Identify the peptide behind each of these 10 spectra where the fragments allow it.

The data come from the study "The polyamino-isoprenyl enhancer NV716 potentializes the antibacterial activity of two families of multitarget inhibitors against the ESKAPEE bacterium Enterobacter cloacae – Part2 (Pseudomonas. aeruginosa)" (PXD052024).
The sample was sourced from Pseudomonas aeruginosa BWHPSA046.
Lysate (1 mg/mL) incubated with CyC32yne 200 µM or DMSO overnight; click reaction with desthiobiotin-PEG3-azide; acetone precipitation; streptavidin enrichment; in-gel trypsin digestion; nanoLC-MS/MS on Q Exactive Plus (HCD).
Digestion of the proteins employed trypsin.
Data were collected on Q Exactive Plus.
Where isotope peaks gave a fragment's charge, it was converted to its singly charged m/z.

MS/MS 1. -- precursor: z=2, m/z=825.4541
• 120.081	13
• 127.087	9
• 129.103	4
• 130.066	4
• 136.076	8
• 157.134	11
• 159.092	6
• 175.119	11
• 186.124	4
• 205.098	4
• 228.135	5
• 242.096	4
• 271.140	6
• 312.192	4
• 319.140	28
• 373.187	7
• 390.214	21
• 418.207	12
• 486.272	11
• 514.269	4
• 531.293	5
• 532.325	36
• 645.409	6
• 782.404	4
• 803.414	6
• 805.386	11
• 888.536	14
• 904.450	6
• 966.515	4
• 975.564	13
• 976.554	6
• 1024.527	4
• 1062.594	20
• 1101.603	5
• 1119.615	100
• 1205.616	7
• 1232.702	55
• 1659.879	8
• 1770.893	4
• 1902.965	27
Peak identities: {"y1 +R": 175.12, "y4 +PLF": 532.33, "y5 +I": 645.41, "y8 +GSV": 888.54, "y9 +S": 975.56, "y10 +S": 1062.59, "y11 +G": 1119.62, "y12 +L": 1232.70, "b2 +FG": 205.10, "b3 +N": 319.14, "b4 +V": 418.21, "b5 +L": 531.29, "y11-H2O": 1101.60, "b5-NH3": 514.27, "a4": 390.21, "GNV internal": 271.14, "immonium F": 120.08}
Proposed peptides: {"FGNVLGSSGSVIPLFR": 0.99}
Share of listed intensity explained: 68%; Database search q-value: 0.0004; Neutral mass: 1648.894 Da

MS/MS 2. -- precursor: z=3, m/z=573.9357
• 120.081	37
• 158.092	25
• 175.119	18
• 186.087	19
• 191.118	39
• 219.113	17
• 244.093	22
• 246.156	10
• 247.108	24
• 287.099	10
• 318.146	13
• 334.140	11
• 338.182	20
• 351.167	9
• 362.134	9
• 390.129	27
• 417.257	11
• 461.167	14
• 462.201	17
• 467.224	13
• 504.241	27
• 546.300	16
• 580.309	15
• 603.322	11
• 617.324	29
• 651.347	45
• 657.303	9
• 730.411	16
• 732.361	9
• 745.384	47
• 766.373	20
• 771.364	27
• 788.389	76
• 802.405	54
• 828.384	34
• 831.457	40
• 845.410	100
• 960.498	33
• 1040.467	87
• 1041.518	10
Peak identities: {"y1 +R": 175.12, "y7": 845.41, "b2 +QG": 186.09, "y7-NH3": 828.38, "a2": 158.09, "GEG internal": 244.09, "immonium F": 120.08}
Proposed peptides: {"QGLFDGEGALEQQGDR": 0.60}
Neutral mass: 1718.785 Da

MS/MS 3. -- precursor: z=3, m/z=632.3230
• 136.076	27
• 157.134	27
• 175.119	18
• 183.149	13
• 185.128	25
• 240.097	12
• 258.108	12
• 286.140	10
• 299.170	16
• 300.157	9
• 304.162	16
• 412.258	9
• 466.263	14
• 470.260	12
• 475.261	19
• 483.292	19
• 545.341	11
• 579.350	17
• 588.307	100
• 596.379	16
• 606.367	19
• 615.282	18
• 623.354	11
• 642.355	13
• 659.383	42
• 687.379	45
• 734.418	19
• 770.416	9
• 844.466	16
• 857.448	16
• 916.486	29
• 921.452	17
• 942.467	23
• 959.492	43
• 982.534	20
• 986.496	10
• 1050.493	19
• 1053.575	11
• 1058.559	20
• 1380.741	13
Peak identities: {"y1 +R": 175.12, "y2 +E": 304.16, "y5 +GNL": 588.31, "y6 +V": 687.38, "y8 +SM(+15.99)": 921.45, "y9 +E": 1050.49, "b2 +LA": 185.13, "b3 +D": 300.16, "b5 +AV": 470.26, "y7-CH4SO": 770.42, "y8-CH4SO": 857.45, "y9-CH4SO": 986.50, "a2": 157.13, "ADA internal": 258.11, "DAV internal": 286.14, "immonium Y": 136.08}
Proposed peptides: {"LADAVLYVESM(+15.99)VGNLER": 0.99}
Share of listed intensity explained: 46%; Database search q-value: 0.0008; Neutral mass: 1893.947 Da

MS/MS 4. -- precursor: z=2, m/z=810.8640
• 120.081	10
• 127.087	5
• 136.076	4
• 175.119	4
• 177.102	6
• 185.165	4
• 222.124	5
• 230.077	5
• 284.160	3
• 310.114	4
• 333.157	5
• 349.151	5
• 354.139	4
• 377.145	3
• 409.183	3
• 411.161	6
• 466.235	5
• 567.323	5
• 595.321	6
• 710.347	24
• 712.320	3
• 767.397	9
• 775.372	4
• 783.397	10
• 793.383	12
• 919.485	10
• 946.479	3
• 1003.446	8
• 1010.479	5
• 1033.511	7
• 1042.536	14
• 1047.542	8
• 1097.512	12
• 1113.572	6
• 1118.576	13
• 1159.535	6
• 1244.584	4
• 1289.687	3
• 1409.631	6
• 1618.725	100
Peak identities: {"y4": 466.24, "y9": 1010.48, "y10 +S": 1097.51, "y11 +F": 1244.58, "b3 +GGD": 230.08, "b4 +F": 377.15, "y9-CH4SO": 946.48, "y10-CH4SO": 1033.51, "a4": 349.15, "immonium F": 120.08}
Proposed peptides: {"GGDFFSSEQSITM(+15.99)AK": 0.90}
Share of listed intensity explained: 16%; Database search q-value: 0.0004; Neutral mass: 1619.713 Da

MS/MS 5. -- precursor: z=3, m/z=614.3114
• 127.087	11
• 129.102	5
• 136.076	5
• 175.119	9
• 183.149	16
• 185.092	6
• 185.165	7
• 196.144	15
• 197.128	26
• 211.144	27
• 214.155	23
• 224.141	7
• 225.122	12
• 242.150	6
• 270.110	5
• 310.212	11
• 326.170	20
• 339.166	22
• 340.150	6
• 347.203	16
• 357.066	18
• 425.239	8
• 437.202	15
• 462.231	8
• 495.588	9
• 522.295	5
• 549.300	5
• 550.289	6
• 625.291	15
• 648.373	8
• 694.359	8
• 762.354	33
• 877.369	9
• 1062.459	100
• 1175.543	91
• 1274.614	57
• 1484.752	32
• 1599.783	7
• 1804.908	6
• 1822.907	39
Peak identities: {"y1 +R": 175.12, "y3 +TA": 347.20, "y4 +D": 462.23, "y5 +Y": 625.29, "y6 +H": 762.35, "y9 +GQD": 1062.46, "y10 +I": 1175.54, "y11 +V": 1274.61, "y12++ +L": 694.36, "y13 +P": 1484.75, "y13+++": 495.59, "y14 +D": 1599.78, "b2 +QL": 242.15, "b2-H2O": 224.14, "b2-NH3": 225.12, "b3-H2O": 339.17, "b3-NH3": 340.15, "b4-NH3": 437.20, "b5-H2O": 549.30, "b5-NH3": 550.29, "b6-H2O": 648.37, "a2": 214.16, "PL-CO internal": 183.15, "PL internal": 211.14, "PLV internal": 310.21, "LDP internal": 326.17, "DPLV internal": 425.24, "immonium Y": 136.08}
Proposed peptides: {"QLDPLVIGQDHYDTAR": 0.99}
Share of listed intensity explained: 79%; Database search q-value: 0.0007; Neutral mass: 1839.912 Da

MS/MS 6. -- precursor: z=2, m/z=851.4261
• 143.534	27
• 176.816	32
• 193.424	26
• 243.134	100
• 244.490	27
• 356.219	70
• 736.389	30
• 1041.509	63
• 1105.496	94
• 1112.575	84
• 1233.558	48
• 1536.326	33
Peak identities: {"y9": 1105.50, "y10 +Q": 1233.56, "b2 +EL": 243.13, "b3 +L": 356.22}
Proposed peptides: {"ELLLQQQM(+15.99)SPDEVR": 0.90}
Share of listed intensity explained: 49%; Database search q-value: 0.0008; Neutral mass: 1700.838 Da

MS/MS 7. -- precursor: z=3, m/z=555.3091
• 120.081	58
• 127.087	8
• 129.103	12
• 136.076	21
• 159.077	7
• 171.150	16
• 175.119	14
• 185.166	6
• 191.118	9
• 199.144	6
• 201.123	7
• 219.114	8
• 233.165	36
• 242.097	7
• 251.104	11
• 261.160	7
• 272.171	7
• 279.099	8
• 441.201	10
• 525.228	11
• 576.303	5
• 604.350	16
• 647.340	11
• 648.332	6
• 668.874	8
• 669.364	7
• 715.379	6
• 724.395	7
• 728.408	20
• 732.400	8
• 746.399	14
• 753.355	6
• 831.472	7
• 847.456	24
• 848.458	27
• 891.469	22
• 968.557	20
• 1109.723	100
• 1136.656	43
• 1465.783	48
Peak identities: {"y1 +R": 175.12, "y9": 968.56, "y11 +PA": 1136.66, "y12++ +A": 604.35, "y13++ +E": 668.87, "y14 +E": 1465.78, "b2 +VV": 199.14, "y14-H2O++": 724.40, "a2": 171.15}
Proposed peptides: {"VVEEAPAPGLGAELRR": 0.90}
Share of listed intensity explained: 26%; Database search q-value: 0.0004; Neutral mass: 1662.905 Da

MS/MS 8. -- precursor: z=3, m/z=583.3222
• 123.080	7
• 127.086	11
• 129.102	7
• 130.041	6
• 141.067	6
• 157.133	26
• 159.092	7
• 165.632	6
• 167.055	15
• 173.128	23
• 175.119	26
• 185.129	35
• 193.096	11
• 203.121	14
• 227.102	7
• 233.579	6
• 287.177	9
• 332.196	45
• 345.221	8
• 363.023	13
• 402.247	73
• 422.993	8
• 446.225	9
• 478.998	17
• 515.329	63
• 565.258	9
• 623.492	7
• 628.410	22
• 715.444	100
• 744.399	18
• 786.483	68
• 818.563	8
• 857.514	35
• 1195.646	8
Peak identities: {"y1 +R": 175.12, "y3 +GL": 345.22, "y4 +G": 402.25, "y5 +I": 515.33, "y6 +L": 628.41, "y7 +S": 715.44, "y8 +A": 786.48, "y9 +A": 857.51, "b2 +IA": 185.13, "b3 +F": 332.20, "b8": 744.40, "a2": 157.13}
Proposed peptides: {"IAFIGAGNM(+15.99)AASLIGGLR": 0.99}
Share of listed intensity explained: 71%; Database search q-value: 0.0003; Neutral mass: 1746.945 Da

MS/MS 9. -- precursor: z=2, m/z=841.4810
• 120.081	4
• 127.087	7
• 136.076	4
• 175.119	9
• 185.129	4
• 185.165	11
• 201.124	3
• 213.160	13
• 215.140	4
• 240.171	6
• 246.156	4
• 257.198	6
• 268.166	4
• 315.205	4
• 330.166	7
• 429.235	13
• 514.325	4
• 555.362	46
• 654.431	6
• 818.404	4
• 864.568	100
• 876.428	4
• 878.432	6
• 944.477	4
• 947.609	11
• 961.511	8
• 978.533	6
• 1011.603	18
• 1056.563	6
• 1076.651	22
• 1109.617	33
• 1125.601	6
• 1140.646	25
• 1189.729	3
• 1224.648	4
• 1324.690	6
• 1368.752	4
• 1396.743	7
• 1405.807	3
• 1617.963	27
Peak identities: {"y1 +R": 175.12, "y2 +A": 246.16, "y5 +PVL": 555.36, "y6 +V": 654.43, "y8 +PL": 864.57, "y9 +M(+15.99)": 1011.60, "y10 +E": 1140.65, "y12 +DI": 1368.75, "b2 +VL": 213.16, "b4 +TD": 429.24, "b7 +IEM(+15.99)": 818.40, "b11": 1224.65, "y9-CH4SO": 947.61, "y10-CH4SO": 1076.65, "y11-CH4SO": 1189.73, "y13-CH4SO": 1405.81, "a2": 185.17, "LA internal": 185.13, "LT internal": 215.14, "LTD internal": 330.17}
Proposed peptides: {"VLTDIEM(+15.99)PLVPVLAR": 0.99}
Share of listed intensity explained: 67%; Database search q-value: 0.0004; Neutral mass: 1680.947 Da

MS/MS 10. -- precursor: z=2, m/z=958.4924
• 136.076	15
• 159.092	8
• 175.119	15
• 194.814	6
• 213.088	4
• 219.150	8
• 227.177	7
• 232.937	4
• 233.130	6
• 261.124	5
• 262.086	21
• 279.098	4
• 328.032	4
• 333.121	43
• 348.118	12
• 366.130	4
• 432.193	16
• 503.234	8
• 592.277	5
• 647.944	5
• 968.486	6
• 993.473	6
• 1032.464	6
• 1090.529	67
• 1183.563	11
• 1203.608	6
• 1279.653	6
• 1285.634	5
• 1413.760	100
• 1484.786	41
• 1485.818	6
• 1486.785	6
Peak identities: {"y1 +R": 175.12, "y10": 993.47, "y11 +P": 1090.53, "y12 +I": 1203.61, "y14 +PL": 1413.76, "y15 +A": 1484.79, "b2 +M(+15.99)N": 262.09, "b3 +A": 333.12, "b4 +V": 432.19, "b5 +A": 503.23, "LI internal": 227.18}
Proposed peptides: {"M(+15.99)NAVAPLIPC(+57.02)IVSGGSGTR": 0.90}
Share of listed intensity explained: 71%; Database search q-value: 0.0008; Neutral mass: 1914.970 Da